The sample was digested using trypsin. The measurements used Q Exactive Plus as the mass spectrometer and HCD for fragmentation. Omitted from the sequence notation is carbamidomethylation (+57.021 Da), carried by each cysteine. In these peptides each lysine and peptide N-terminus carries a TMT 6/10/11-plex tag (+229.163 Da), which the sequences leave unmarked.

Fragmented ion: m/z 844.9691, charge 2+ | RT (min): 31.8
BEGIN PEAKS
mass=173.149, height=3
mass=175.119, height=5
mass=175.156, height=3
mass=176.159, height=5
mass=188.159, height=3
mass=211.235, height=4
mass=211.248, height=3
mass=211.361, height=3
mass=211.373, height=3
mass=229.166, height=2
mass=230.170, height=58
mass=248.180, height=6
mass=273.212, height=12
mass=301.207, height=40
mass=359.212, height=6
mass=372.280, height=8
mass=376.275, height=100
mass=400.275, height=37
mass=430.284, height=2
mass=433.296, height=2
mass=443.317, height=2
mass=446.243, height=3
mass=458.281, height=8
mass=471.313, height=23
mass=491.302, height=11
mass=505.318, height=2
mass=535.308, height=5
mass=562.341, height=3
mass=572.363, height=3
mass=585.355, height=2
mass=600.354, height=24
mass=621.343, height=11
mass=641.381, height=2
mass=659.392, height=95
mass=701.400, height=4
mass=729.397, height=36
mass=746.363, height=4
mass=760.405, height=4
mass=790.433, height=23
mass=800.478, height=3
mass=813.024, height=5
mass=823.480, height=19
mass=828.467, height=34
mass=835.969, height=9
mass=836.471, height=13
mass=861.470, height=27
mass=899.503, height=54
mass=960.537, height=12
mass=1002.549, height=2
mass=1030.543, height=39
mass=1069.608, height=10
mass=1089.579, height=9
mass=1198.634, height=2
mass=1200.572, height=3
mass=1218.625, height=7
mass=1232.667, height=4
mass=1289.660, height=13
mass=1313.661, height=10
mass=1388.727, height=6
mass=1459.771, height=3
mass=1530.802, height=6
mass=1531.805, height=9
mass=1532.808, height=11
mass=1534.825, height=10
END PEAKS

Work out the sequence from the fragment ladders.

From precursor m/z 844.9691 and charge 2+, the neutral mass comes to 1687.924 Da.

y ladder as read from the C-terminus, with water plus a proton (19.018) as the base:
y1 376.275: +357.257 = K(+229.16)
y2 491.302: +115.027 = D
y3 562.341: +71.039 = A
y4 659.392: +97.051 = P
y5 790.433: +131.041 = M
y6 861.470: +71.037 = A
y7 960.537: +99.067 = V
y8 1089.579: +129.042 = E
y9 1218.625: +129.046 = E
y10 1289.660: +71.035 = A
y11 1388.727: +99.067 = V
Delta (MH+ - last y): 300.20 = A with the terminal +229.16

Take a proton (1.007) as the start and read the b series from the N-terminus:
b1 301.207: +300.200 = A with the terminal +229.16
b2 400.275: +99.068 = V
b3 471.313: +71.038 = A
b4 600.354: +129.041 = E
b5 729.397: +129.043 = E
b6 828.467: +99.070 = V
b7 899.503: +71.036 = A
b8 1030.543: +131.040 = M
b10 1198.634: +168.091 = a gap that may be A + P (this step gives no order)
b11 1313.661: +115.027 = D
Subtract the last b ion from the whole peptide (MH+, less water): 357.26 = K(+229.16)

AVAEEVAMPADK, calculated mass 1687.922 Da, is the peptide that was matched.

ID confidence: secure
What each peak is:
m/z 230.170: cleaved tag
m/z 273.212: a1
m/z 301.207: b1
m/z 372.280: a2
m/z 376.275: y1
m/z 400.275: b2
m/z 443.317: a3
m/z 471.313: b3
m/z 491.302: y2
m/z 562.341: y3
m/z 572.363: a4
m/z 600.354: b4
m/z 641.381: y4-H2O
m/z 659.392: y4
m/z 701.400: a5
m/z 729.397: b5
m/z 790.433: y5
m/z 828.467: b6
m/z 835.969: p-H2O++
m/z 836.471: p-H2O++ isotope
m/z 861.470: y6
m/z 899.503: b7
m/z 960.537: y7
m/z 1002.549: a8
m/z 1030.543: b8
m/z 1089.579: y8
m/z 1198.634: b10
m/z 1218.625: y9
m/z 1289.660: y10
m/z 1313.661: b11
m/z 1388.727: y11